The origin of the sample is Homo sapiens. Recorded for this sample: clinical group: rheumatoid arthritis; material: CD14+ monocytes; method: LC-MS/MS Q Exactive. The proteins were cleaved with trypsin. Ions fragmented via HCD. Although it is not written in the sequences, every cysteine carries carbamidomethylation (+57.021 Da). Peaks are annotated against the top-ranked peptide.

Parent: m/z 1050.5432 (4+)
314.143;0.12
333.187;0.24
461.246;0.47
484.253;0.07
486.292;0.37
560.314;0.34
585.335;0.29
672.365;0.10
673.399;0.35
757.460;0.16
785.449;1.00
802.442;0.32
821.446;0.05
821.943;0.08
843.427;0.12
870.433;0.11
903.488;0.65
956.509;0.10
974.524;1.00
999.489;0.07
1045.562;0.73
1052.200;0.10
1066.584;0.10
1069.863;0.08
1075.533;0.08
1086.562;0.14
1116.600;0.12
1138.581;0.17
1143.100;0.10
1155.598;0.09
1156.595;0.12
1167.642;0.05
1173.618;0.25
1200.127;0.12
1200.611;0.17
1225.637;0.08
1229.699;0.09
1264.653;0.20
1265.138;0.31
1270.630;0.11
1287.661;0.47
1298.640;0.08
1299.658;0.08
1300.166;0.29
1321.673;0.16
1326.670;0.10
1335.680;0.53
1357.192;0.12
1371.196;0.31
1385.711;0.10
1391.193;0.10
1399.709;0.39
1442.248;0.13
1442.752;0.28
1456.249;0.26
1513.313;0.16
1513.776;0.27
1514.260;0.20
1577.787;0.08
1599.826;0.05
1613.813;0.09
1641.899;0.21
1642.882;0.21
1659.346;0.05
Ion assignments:
333.187  y3+ +ASR
461.246  y4+ +Q
560.314  y5+ +V
673.399  y6+ +L
802.442  y7+ +E
903.488  y8+ +T
974.524  y9+ +A
1045.562  y10+ +A
1173.618  y11+ +Q
1287.661  y12+ +N
1599.826  y16+
1299.658  y25++
1138.581  y33+++
585.335  b5+
672.365  b6+ +S
785.449  b7+ +L
1066.584  b10+ +PPS
1167.642  b11+ +T
1086.562  b20++
1143.100  b21++ +L
1200.127  b22++ +N
1264.653  b23++ +E
843.427  b23+++
1300.166  b24++ +A
1335.680  b25++ +A
1371.196  b26++ +A
1399.709  b27++ +G
1456.249  b28++ +L
1075.533  b31+++ +NQA
956.509  y9-H2O+
1155.598  y11-H2O+
1156.595  y11-NH3+
1270.630  y12-NH3+
999.489  b19-H2O++
1326.670  b25-H2O++
1391.193  b27-NH3++
757.460  a7+
314.143  internal NQA
Top hit: RLLSDSLPPSTGTFQEAQSRLNEAAAGLNQAATELVQASR picked at isotope +1
Probability: 90%
Molecular formula: C177H293N55O63
Theoretical neutral mass: 4197.1414 Da
Share of listed intensity explained: 73%
Bonds covered: 24 of 39
Organism: Homo sapiens
Residues the ladder does not order: R1-D5, P8-S10, G12-Q15, E16-R20, A38-R40